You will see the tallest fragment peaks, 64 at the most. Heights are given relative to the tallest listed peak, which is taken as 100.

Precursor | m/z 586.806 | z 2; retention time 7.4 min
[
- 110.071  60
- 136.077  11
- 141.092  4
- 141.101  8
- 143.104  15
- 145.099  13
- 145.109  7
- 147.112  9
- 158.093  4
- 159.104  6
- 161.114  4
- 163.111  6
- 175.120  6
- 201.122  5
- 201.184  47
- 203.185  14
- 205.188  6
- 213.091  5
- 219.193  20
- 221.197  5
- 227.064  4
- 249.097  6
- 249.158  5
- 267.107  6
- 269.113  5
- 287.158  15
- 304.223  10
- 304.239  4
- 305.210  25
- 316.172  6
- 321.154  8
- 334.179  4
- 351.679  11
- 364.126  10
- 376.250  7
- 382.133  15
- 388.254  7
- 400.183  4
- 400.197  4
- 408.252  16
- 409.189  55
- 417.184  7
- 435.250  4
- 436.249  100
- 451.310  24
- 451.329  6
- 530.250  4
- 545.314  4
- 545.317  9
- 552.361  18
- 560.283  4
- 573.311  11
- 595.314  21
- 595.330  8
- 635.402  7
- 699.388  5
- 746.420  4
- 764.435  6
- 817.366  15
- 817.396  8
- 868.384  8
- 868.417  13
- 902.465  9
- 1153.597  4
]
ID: (itraq8)-ASDSGLYR (confidence 0.90)
Modified residues: an iTRAQ 8-plex tag on the N-terminus | Monoisotopic mass: 1171.6140 Da | Intensity explained: 10% | Backbone bonds with an ion: 3 of 7 | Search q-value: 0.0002 | From protein: Neurocan core protein (Ncan, P55067) | Residues whose order the peaks leave open: S2-D3, S4-Y7
Fragment annotation:
[
- 110.071  60 (n/a)
- 136.077  11 (immonium Y)
- 141.092  4 (n/a)
- 141.101  8 (n/a)
- 143.104  15 (n/a)
- 145.099  13 (n/a)
- 145.109  7 (n/a)
- 147.112  9 (n/a)
- 158.093  4 (y1-NH3)
- 159.104  6 (n/a)
- 161.114  4 (n/a)
- 163.111  6 (n/a)
- 175.120  6 (y1)
- 201.122  5 (n/a)
- 201.184  47 (n/a)
- 203.185  14 (n/a)
- 205.188  6 (n/a)
- 213.091  5 (n/a)
- 219.193  20 (n/a)
- 221.197  5 (n/a)
- 227.064  4 (n/a)
- 249.097  6 (n/a)
- 249.158  5 (n/a)
- 267.107  6 (n/a)
- 269.113  5 (n/a)
- 287.158  15 (n/a)
- 304.223  10 (n/a)
- 304.239  4 (n/a)
- 305.210  25 (tag ion)
- 316.172  6 (n/a)
- 321.154  8 (y2-NH3)
- 334.179  4 (n/a)
- 351.679  11 (n/a)
- 364.126  10 (n/a)
- 376.250  7 (b1)
- 382.133  15 (n/a)
- 388.254  7 (n/a)
- 400.183  4 (n/a)
- 400.197  4 (n/a)
- 408.252  16 (n/a)
- 409.189  55 (n/a)
- 417.184  7 (n/a)
- 435.250  4 (n/a)
- 436.249  100 (n/a)
- 451.310  24 (n/a)
- 451.329  6 (n/a)
- 530.250  4 (n/a)
- 545.314  4 (n/a)
- 545.317  9 (n/a)
- 552.361  18 (n/a)
- 560.283  4 (n/a)
- 573.311  11 (n/a)
- 595.314  21 (y5)
- 595.330  8 (n/a)
- 635.402  7 (n/a)
- 699.388  5 (n/a)
- 746.420  4 (n/a)
- 764.435  6 (n/a)
- 817.366  15 (n/a)
- 817.396  8 (n/a)
- 868.384  8 (n/a)
- 868.417  13 (n/a)
- 902.465  9 (n/a)
- 1153.597  4 (n/a)
]

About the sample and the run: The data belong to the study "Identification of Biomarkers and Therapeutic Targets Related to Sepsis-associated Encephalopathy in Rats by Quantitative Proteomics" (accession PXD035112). The specimen is from Rattus norvegicus. Digestion of the proteins employed trypsin. Instrument | TripleTOF 5600.